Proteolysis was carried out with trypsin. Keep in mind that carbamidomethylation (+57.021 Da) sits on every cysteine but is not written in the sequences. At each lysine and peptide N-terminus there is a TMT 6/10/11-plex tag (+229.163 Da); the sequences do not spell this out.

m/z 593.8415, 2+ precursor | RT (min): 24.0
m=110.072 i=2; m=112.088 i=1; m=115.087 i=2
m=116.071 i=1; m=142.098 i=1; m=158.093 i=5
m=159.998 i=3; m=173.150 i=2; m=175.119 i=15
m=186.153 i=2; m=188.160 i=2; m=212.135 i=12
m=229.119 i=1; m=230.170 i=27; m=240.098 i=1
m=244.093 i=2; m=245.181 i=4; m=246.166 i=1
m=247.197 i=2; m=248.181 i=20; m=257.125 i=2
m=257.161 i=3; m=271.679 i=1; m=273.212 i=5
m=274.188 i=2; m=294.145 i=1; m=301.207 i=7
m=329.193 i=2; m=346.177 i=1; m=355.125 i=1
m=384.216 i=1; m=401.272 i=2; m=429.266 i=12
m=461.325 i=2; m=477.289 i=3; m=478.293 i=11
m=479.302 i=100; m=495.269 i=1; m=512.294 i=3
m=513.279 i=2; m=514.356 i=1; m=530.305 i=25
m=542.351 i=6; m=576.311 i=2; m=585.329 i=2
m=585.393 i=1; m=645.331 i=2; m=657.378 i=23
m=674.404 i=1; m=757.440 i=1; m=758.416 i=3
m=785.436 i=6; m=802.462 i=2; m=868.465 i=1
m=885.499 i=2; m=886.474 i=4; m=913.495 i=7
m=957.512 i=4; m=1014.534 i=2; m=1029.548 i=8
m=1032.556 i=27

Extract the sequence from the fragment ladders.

Converting the precursor at m/z 593.8415 (2+) to neutral mass gives 1185.668 Da.

y series, read from the C-terminus, beginning at water plus a proton (19.018):
y1 175.119: +156.101 = R
y2 274.188: +99.069 = V
y4 530.305: +256.117 = perhaps Q + Q
y5 645.331: +115.026 = D
y6 758.416: +113.085 = L/I
y7 886.474: +128.058 = Q
Gap between the last y ion and the whole peptide (MH+): 300.20 = A with the terminal +229.16

b series, N-terminal residue first, counted from a proton (1.007):
b1 301.207: +300.200 = A with the terminal +229.16
b2 429.266: +128.059 = Q
b3 542.351: +113.085 = L/I
b4 657.378: +115.027 = D
b5 785.436: +128.058 = Q
b6 913.495: +128.059 = Q
(MH+ - H2O) less the final b ion: 255.17 = a gap that fits R + V (order open)

The match is AQLDQQVR (calculated mass 1185.667 Da). Caveat: nothing in these steps tells L from I.

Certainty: high
Fragment matches:
ion	m/z
y1	175.119
y2	274.188
y4	530.305
y5	645.331
y6	758.416
y7	886.474
b1	301.207
b2	429.266
b3	542.351
b4	657.378
b5	785.436
b6	913.495
y1-NH3	158.093
y2-NH3	257.161
y4-H2O	512.294
y4-NH3	513.279
y7-H2O	868.465
a1	273.212
a2	401.272
a3	514.356
a5	757.440
a6	885.499
precursor-NH3(2+)	585.329
immonium R-NH3	112.088
whole tag	230.170